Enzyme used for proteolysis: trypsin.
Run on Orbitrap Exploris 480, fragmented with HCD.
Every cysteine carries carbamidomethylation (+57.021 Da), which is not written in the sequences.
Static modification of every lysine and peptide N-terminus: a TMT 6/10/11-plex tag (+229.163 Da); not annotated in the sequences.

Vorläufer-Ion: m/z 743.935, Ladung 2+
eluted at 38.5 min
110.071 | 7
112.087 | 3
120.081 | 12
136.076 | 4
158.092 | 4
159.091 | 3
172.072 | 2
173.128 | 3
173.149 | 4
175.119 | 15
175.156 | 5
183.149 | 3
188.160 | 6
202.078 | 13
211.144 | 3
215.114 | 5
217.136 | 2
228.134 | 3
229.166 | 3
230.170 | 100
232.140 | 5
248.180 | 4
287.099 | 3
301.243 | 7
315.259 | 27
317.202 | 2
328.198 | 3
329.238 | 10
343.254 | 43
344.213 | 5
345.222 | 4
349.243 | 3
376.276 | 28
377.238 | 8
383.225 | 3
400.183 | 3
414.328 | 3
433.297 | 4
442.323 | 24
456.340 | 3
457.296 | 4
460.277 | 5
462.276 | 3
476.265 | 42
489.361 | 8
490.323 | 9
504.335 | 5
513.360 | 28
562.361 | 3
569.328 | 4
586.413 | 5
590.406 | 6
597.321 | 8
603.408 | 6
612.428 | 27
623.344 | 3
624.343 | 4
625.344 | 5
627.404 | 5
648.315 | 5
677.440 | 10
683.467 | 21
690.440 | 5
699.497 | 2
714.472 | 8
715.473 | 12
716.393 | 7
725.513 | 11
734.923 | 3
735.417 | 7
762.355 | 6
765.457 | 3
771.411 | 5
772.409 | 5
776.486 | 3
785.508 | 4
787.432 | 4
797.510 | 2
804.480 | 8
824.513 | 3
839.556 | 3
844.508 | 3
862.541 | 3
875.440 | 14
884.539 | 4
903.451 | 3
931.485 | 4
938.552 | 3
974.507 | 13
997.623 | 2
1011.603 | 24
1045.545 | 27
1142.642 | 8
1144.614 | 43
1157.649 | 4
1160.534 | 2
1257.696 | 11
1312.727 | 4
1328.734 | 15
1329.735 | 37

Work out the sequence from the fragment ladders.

The precursor sits at m/z 743.935 with charge 2+, so the neutral mass is 1485.855 Da.

y series, read from the C-terminus, starting from water plus a proton (19.018):
y1 175.119: +156.101 = R
y2 232.140: +57.021 = G
y3 345.222: +113.082 = L/I
y4 476.265: +131.043 = M
y6 648.315: +172.050 = possibly D + G
y7 762.355: +114.040 = N
y8 875.440: +113.085 = L/I
y9 974.507: +99.067 = V
y10 1045.545: +71.038 = A
y11 1144.614: +99.069 = V
The last y ion falls 342.25 short of MH+, which corresponds to L/I with the terminal +229.16

b ladder (N-terminus first), start = proton (1.007):
b1 343.254: +342.247 = L/I with the terminal +229.16
b2 442.323: +99.069 = V
b3 513.360: +71.037 = A
b4 612.428: +99.068 = V
b5 725.513: +113.085 = L/I
b6 839.556: +114.043 = N
b8 1011.603: +172.047 = possibly D + G
b9 1142.642: +131.039 = M
Remaining mass between the last b ion and MH+ - H2O: 326.21 = a gap that this step does not resolve

Combined: LVAVLN(172.047 Da)MLGR. These steps give only the mass of each gap. Mass does not tell L from I, so L stands for either.

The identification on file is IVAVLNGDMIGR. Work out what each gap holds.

The gap of 172.047 is GD, calculated 172.048.
The peptide's calculated mass is 1485.854 Da.

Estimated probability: 0.99
Fragment matches:
112.087: imm(R-NH3)
158.092: y1-NH3
172.072: int(NG)
175.119: y1
215.114: y2-NH3
228.134: int(LN)
230.170: intact tag
232.140: y2
287.099: int(NGD)
315.259: a1
328.198: y3-NH3
343.254: b1
345.222: y3
400.183: int(LNGD)
414.328: a2
442.323: b2
476.265: y4
513.360: b3
612.428: b4
648.315: y6
725.513: b5
734.923: precursor-H2O++
735.417: precursor-NH3++
762.355: y7
839.556: b6
875.440: y8
974.507: y9
1011.603: b8
1045.545: y10
1142.642: b9
1144.614: y11